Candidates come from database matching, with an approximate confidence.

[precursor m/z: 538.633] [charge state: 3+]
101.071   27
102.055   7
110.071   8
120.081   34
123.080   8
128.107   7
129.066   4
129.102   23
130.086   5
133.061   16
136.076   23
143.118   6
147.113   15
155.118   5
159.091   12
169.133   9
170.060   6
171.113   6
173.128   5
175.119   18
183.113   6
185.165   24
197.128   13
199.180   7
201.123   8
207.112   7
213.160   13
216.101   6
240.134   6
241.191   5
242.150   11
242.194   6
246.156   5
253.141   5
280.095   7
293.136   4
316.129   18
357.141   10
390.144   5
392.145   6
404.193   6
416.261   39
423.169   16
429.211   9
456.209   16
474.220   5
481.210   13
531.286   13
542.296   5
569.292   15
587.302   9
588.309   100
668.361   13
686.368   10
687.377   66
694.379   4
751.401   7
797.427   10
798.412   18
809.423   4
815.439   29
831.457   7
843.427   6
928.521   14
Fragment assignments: 175.119 y1 +R, 246.156 y2 +A, 416.261 y4 +GI, 531.286 y5 +D, 588.309 y6 +G, 687.377 y7 +V, 815.439 y8 +Q, 928.521 y9 +L, 213.160 b2 +IV, 587.302 b6, 686.368 b7 +V, 797.427 y8-18, 798.412 y8-17, 569.292 b6-18, 668.361 b7-18, 185.165 a2, 143.118 int(GI-28), 171.113 int(GI), 173.128 int(TV-28), 183.113 int(TV-18), 201.123 int(TV), 242.150 int(LQ), 101.071 immonium Q
Proposed sequence: IVN(+0.98)TGTVLQVGDGIAR
Confidence: fairly high
Molecular formula: C69H120N20O24 | Explained intensity: 55% | Backbone bonds with an ion: 10 of 15 | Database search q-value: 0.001 | Observed mass: 1612.877 Da | Order taken from the database: I1-V2, N3-T6, G13-I14

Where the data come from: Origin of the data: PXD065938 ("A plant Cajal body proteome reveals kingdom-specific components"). The sample was obtained from Nicotiana benthamiana. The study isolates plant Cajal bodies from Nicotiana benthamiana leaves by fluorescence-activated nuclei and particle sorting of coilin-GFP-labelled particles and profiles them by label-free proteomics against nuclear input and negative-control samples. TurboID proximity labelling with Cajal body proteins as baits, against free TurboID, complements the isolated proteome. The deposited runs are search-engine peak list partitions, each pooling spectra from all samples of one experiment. Sample details: material: leaf nuclear fractions and isolated Cajal bodies; extract: fluorescence-activated sorted nuclei and particles, crosslink reversed; method: label-free, Orbitrap Exploris 480, top20 HCD; pooled peak list. Proteolytic enzyme: trypsin. Processing: isotope clusters collapsed and converted to charge 1; other peaks left as measured.